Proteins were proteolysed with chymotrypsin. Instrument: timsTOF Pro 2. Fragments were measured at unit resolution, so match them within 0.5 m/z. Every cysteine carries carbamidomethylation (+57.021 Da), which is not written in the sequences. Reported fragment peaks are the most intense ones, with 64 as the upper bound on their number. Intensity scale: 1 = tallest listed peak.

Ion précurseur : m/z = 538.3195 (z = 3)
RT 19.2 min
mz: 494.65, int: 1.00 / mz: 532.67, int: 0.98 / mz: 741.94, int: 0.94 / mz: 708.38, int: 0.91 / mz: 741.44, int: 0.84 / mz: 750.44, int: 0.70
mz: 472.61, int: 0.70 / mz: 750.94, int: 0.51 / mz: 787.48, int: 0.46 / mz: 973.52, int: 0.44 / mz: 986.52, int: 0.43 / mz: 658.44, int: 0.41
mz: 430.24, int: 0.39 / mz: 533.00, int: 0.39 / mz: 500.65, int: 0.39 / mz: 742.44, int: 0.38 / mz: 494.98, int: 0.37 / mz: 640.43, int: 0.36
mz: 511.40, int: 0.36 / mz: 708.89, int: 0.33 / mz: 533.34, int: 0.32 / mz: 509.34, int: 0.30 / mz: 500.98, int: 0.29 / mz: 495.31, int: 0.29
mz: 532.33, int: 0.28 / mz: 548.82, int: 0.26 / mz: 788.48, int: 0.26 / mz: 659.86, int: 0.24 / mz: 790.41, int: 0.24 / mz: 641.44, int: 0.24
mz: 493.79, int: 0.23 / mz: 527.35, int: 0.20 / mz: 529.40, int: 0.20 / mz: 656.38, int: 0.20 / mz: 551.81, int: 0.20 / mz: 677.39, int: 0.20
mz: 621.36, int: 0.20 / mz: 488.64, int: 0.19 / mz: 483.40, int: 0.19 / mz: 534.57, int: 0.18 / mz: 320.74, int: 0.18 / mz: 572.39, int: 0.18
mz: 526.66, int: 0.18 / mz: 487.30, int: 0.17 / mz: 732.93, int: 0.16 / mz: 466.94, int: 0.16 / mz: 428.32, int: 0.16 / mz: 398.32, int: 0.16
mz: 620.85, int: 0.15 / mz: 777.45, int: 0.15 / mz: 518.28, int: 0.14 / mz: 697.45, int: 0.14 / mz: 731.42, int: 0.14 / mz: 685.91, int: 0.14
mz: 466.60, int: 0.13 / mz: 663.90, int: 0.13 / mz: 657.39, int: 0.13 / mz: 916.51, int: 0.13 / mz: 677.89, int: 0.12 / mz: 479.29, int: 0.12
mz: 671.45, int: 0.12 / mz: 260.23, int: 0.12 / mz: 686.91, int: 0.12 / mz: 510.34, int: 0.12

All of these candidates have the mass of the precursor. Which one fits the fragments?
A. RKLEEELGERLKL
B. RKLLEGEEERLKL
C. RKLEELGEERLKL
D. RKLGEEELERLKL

Select B (RKLLEGEEERLKL).

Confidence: near certain
Ions assigned:
y2 260.23
b5²⁺ 320.74
b3 398.32
a4 483.40
y8²⁺ 487.30
b12³⁺ 494.65
b4 511.40
y4 529.40
precursor-H2O³⁺ 532.67
y9²⁺ 551.81
b10²⁺ 620.85
b5 640.43
y5 658.44
b11²⁺ 677.39
b6 697.45
b12²⁺ 741.44
y6 787.48
y6+i 788.48
y7 916.51
y8 973.52